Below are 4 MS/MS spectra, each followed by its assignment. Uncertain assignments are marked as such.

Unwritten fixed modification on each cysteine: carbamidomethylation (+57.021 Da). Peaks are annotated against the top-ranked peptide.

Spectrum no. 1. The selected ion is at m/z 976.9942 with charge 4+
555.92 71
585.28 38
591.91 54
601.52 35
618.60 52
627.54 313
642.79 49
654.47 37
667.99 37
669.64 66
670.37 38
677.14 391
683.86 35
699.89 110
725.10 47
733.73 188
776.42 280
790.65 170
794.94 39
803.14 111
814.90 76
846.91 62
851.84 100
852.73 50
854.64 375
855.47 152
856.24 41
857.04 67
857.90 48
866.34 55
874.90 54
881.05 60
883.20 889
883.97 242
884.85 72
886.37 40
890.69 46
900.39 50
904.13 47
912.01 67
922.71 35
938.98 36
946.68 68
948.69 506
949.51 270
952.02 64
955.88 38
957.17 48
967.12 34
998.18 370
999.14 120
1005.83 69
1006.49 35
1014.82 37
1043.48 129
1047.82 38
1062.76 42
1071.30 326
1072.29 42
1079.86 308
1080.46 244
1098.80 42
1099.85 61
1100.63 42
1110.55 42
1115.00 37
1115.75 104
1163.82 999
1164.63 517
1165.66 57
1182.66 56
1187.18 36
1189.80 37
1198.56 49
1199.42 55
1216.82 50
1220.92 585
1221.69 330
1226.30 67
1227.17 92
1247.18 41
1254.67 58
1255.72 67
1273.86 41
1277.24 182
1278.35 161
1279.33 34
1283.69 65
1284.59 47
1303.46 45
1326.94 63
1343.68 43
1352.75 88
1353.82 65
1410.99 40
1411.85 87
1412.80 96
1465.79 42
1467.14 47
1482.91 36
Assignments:
1283.69  y12
699.89  y13^2
854.64  y16^2
883.20  y17^2
948.69  y18^2
998.18  y19^2
1079.86  y20^2
1163.82  y22^2
776.42  y22^3
1220.92  y23^2
1277.24  y24^2
851.84  y24^3
1182.66  b10
627.54  b11^2
1352.75  b12
677.14  b12^2
1465.79  b13
733.73  b13^2
790.65  b14^2
1071.30  b19^2
1284.59  y12 M+1
1353.82  b12 M+1
Plausible peptides:
1. ELPDEDKIELAVINPAYVMGPVIN[+0.9840]GSM[+15.9949]STSSEVVKR (confidence 0.40)

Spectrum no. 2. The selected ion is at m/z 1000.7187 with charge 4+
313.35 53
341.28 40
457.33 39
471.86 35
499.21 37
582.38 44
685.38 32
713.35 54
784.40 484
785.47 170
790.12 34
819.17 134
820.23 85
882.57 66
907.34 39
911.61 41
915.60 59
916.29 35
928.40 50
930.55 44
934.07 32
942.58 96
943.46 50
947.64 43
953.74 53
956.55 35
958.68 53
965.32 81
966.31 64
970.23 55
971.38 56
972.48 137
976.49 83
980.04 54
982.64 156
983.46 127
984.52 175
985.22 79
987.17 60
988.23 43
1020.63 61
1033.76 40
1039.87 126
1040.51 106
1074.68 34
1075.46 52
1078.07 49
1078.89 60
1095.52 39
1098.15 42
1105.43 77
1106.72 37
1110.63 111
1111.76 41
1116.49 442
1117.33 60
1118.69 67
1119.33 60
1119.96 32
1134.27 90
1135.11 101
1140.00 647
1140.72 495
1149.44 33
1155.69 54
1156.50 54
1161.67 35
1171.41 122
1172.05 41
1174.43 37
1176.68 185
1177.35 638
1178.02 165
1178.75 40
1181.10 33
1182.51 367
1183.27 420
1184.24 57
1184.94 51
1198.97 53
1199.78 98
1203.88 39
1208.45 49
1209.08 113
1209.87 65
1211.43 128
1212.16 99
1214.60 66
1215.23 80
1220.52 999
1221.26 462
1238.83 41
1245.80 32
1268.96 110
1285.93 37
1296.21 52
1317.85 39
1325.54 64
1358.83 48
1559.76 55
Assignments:
942.58  y9
1220.52  y11
819.17  y15^2
1110.63  y20^2
1211.43  y22^2
1268.96  y23^2
1559.76  y28^2
1040.51  y28^3
341.28  b4
582.38  b6
882.57  b9
1074.68  b20^2
1182.51  b22^2
943.46  y9 M+1
Plausible peptides:
1. LGGILQANDGNCHLDSN[+0.9840]GM[+15.9949]YTDSSNKDYPSLSQIAVK (confidence 0.90)
Matched intensity: 21%

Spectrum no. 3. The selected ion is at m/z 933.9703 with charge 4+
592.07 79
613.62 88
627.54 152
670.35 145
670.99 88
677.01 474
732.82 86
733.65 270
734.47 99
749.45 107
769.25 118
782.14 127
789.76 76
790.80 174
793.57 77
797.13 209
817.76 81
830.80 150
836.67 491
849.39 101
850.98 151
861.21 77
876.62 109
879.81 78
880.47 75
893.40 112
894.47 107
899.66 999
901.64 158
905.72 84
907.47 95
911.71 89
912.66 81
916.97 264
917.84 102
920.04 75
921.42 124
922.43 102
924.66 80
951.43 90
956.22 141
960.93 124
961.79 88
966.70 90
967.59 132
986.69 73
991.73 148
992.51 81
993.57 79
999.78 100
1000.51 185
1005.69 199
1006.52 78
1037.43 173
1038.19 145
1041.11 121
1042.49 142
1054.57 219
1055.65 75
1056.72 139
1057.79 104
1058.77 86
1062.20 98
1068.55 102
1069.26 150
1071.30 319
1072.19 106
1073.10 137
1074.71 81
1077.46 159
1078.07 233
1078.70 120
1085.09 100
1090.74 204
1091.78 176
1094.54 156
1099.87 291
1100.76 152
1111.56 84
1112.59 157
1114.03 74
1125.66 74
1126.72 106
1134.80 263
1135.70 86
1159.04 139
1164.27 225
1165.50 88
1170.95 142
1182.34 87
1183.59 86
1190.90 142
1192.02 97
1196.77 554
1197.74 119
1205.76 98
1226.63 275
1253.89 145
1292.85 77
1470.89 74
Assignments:
749.45  y7
836.67  y8
967.59  y9
1054.57  y10
1111.56  y11
1226.63  y12
1134.80  y22^2
592.07  b10^2
627.54  b11^2
677.01  b12^2
733.65  b13^2
956.22  b17^2
1005.69  b18^2
1071.30  b19^2
1099.87  b20^2
1125.66  y22-18^2
1055.65  y10 M+1
Plausible peptides:
1. ELPDEDKIELAVINPAYVMGPVIN[+0.9840]GSMSTSSEVVK (confidence 0.90)
Matched intensity: 25%

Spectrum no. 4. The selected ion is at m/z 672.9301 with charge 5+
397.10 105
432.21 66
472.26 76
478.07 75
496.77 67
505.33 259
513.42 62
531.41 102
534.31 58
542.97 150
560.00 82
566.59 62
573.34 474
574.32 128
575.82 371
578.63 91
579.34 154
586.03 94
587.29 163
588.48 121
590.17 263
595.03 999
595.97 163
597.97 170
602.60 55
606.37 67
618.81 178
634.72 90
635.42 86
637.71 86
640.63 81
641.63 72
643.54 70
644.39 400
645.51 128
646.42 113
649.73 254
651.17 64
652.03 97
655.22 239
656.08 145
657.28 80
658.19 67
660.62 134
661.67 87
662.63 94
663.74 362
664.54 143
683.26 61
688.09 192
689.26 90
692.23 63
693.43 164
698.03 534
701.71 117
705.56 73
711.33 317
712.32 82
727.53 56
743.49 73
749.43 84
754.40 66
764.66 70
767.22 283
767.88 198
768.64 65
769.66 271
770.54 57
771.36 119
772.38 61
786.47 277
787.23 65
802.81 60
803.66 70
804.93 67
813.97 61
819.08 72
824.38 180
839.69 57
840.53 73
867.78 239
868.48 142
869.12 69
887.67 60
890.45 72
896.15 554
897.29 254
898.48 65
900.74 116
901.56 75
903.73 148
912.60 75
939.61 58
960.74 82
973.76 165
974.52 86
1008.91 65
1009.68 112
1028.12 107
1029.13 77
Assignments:
635.42  y5
749.43  y6
595.03  y10^2
644.39  y11^2
867.78  y15^2
896.15  y16^2
960.74  y17^2
711.33  y19^3
573.34  b5
890.45  b8
912.60  b18^2
574.32  b5 M+1
Plausible peptides:
1. TKEDVPGYN[+0.9840]GPANPEGPVYSVPVKDNPPHER (confidence 0.40)
2. TKEDVPGYNGPANPEGPVYSVPVKDNPPHER selected as M+1 (confidence 0.35)
3. TKEDVPGYNGPAN[+0.9840]PEGPVYSVPVKDNPPHER (confidence 0.15)

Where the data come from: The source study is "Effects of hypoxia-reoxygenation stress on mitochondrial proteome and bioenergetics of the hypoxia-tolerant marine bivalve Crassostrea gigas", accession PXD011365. The biological source of the sample is Magallana gigas. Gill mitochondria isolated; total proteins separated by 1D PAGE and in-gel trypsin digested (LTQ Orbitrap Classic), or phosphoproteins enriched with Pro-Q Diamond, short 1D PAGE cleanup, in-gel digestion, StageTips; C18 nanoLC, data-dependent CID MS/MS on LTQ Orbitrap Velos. The proteins were cleaved with trypsin. Fragments were measured at unit resolution, so match them within 0.5 m/z.